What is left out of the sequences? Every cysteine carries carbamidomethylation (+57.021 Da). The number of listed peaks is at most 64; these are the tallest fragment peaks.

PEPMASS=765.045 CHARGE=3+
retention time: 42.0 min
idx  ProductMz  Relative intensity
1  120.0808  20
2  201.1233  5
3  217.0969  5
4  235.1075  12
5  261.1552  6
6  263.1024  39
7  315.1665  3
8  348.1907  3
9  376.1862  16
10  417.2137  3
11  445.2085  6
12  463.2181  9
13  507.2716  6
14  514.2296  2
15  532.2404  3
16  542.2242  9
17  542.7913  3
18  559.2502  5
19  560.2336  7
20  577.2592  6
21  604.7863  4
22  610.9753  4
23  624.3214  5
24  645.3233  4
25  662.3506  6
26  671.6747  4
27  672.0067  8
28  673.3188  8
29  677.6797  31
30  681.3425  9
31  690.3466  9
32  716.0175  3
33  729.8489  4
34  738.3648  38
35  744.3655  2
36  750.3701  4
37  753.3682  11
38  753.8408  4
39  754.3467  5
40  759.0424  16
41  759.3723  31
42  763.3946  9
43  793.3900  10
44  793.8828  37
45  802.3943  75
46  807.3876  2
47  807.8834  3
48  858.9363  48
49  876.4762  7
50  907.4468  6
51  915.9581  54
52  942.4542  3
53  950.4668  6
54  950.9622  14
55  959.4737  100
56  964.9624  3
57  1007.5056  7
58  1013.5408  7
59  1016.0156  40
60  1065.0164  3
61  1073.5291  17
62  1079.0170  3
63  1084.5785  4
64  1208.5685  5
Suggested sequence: FDLSNLQNNYAHLTNSSINK (99%)
Chemical formula: C99H153N29O34; Monoisotopic mass: 2292.1135 Da; Matched intensity: 90%
Peaks accounted for:
261.16 y2
662.35 y6
763.39 y7
876.48 y8
1013.54 y9
507.27 y9^2
1084.58 y10
542.79 y10^2
624.32 y11^2
681.34 y12^2
738.36 y13^2
802.39 y14^2
858.94 y15^2
915.96 y16^2
959.47 y17^2
1016.02 y18^2
677.68 y18^3
1073.53 y19^2
716.02 y19^3
263.10 b2
376.19 b3
463.22 b4
577.26 b5
690.35 b6
645.32 y6-17
729.85 y13-17^2
793.39 y14-18^2
793.88 y14-17^2
907.45 y16-17^2
950.47 y17-18^2
950.96 y17-17^2
1007.51 y18-17^2
445.21 b4-18
559.25 b5-18
560.23 b5-17
673.32 b6-17
807.39 b14-18^2
807.88 b14-17^2
235.11 a2
348.19 a3
759.04 p-18^3
759.37 p-17^3
201.12 int LS
315.17 int LSN
120.08 imm(F)

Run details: Experimental condition: run type: standard. Precursors were fragmented using HCD. Sample: chemically synthesised peptides.